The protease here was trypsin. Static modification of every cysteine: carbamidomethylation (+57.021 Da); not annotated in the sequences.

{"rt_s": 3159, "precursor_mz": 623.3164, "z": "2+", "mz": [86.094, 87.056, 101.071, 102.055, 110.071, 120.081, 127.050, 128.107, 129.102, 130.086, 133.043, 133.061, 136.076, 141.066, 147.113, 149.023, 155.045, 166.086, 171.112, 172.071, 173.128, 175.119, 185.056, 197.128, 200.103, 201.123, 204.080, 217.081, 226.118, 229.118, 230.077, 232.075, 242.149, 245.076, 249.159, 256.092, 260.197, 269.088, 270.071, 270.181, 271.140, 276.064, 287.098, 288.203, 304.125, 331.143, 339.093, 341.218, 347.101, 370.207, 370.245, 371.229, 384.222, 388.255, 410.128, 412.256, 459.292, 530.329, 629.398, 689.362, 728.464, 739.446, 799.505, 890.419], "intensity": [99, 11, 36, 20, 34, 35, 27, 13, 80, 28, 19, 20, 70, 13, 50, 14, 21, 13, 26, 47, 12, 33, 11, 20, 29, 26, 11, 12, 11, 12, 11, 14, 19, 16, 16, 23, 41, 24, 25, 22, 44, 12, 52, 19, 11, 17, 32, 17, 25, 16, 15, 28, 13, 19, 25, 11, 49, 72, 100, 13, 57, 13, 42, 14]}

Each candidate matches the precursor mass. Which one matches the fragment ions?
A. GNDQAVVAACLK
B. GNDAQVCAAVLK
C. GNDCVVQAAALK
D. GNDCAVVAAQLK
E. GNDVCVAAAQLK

D

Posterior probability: 0.99
Peak labels: 629.398 is y6, 129.102 is y1-H2O, 530.329 is y5, 728.464 is y7, 287.098 is b3, 147.113 is y1, 459.292 is y4, 172.071 is b2, 271.140 is int(AAQ), 799.505 is y8, 260.197 is y2, 101.071 is Imm-Q, 200.103 is int(AQ), 130.086 is y1-NH3, 371.229 is y3-NH3, 171.112 is int(AV), 347.101 is int(DCA), 270.071 is b3-NH3, 269.088 is b3-H2O, 270.181 is int(AVV), 155.045 is b2-NH3, 242.149 is int(QL), 133.043 is Imm-C(cam), 388.255 is y3, 341.218 is int(AVVA), 331.143 is int(CAV), 370.207 is int(VAAQ), 370.245 is y3-H2O, 232.075 is int(CA), 384.222 is int(AAQL), 276.064 is int(DC), 87.056 is Imm-N, 204.080 is int(CA-CO), 230.077 is int(ND)